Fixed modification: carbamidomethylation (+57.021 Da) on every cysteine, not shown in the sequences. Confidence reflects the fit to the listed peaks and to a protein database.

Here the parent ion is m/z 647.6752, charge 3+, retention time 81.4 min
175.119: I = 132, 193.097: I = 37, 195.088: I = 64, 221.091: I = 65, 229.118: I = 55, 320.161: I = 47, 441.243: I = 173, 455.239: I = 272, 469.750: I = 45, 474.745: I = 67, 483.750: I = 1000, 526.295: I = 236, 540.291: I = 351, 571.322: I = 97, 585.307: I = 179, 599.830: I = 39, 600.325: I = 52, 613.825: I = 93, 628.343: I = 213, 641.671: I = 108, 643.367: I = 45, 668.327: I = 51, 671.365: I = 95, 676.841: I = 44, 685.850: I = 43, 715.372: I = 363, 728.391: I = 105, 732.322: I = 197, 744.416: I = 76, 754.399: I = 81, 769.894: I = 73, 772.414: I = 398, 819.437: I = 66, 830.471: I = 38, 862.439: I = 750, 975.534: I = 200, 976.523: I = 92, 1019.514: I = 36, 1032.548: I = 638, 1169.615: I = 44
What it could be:
1. RVIACATHGIFSGPAVER	near certain, 99%
Modified residues: only the fixed ones; Error: -0.7 ppm; Backbone bonds with an ion: 12 of 17; From protein: Ribose-phosphate pyrophosphokinase (prs, O67556); Location: 242-259; Taxon: Aquifex aeolicus; Neutral mass: 1940.004 Da; Stretches of unproven order: R1-C5, P14-A15
Annotated peaks: 175.119 y1; 571.322 y5; 628.343 y6; 715.372 y7; 862.439 y8; 975.534 y9; 1032.548 y10; 1169.615 y11; 585.307 y11++; 600.325 b5; 671.365 b6; 772.414 b7; 455.239 b8++; 483.750 b9++; 540.291 b10++; 613.825 b11++; 685.850 b13++; 769.894 b15++; 819.437 b16++; 754.399 b7-H2O; 474.745 b9-H2O++; 676.841 b13-H2O++; 643.367 a6; 744.416 a7; 641.671 prec-H2O+++; 195.088 int(HG); 229.118 int(VE)

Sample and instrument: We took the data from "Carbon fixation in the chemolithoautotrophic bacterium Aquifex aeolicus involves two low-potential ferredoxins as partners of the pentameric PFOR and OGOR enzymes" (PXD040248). This one is from Aquifex aeolicus. Experimental condition: strain: VF5; material: cells; medium: SME mineral medium with H2/CO2 and thiosulfate; time: late exponential phase; extract: soluble fraction. Digest: trypsin. The mass spectrometer used was Q Exactive, with HCD as the fragmentation method.